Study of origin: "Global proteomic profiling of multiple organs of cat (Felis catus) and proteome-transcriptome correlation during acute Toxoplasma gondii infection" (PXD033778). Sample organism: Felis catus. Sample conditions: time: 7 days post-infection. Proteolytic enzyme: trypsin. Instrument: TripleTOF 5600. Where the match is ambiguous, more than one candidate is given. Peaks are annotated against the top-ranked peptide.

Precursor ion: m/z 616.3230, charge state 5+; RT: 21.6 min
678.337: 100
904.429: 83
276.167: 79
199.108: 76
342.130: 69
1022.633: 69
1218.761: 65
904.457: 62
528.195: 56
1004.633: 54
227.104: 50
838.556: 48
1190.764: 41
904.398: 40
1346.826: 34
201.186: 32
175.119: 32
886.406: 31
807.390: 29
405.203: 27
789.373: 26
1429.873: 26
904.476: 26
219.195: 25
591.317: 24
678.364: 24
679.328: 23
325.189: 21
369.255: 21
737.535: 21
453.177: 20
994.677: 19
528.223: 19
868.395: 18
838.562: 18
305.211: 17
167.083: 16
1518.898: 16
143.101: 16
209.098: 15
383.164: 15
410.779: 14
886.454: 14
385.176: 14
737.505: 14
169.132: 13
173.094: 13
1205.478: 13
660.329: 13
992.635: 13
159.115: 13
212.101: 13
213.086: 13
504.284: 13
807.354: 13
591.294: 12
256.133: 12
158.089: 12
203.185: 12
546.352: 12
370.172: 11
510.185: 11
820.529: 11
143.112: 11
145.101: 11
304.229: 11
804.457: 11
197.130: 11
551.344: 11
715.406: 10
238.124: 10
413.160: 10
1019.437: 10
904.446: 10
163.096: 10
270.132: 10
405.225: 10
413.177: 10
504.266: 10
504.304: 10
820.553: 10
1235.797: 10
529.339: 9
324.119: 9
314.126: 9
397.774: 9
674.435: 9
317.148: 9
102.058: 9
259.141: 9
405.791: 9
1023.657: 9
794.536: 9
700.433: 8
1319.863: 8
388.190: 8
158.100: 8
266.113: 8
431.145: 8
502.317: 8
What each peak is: [(678.337, "y6"), (904.429, "y8"), (276.167, "y2"), (342.130, "int PED"), (1022.633, "b4"), (1218.761, "b6"), (528.195, "int PEDAD"), (1004.633, "b4-H2O"), (1190.764, "a6"), (1346.826, "b7"), (175.119, "y1"), (807.390, "y7"), (405.203, "y3"), (789.373, "y7-H2O"), (1429.873, "b8-H2O"), (591.317, "y5"), (369.255, "b1^2"), (838.562, "b2"), (305.211, "tag ion"), (1518.898, "b9"), (410.779, "b2-H2O^2"), (737.505, "b1"), (660.329, "y6-H2O"), (504.284, "y4"), (807.354, "y15-NH3^2"), (551.344, "b5-H2O^2"), (820.553, "b2-H2O"), (324.119, "int PED-H2O"), (259.141, "y2-NH3"), (388.190, "y3-NH3")]
Assignment: (+304.21)-K(+304.21)TPSPVQTAQPEDADPESSVETR [99%]
Chemical formula: C116[13C]14H213N35[15N]2O48 | Monoisotopic mass: 3076.5774 Da | Mass error: +0.4 ppm | Bonds covered: 14 of 22 | Species: Felis catus | Neutral mass: 3076.579 Da | Order not shown by the fragments: P3-S4, P5-V6, T8-A9, Q10-D15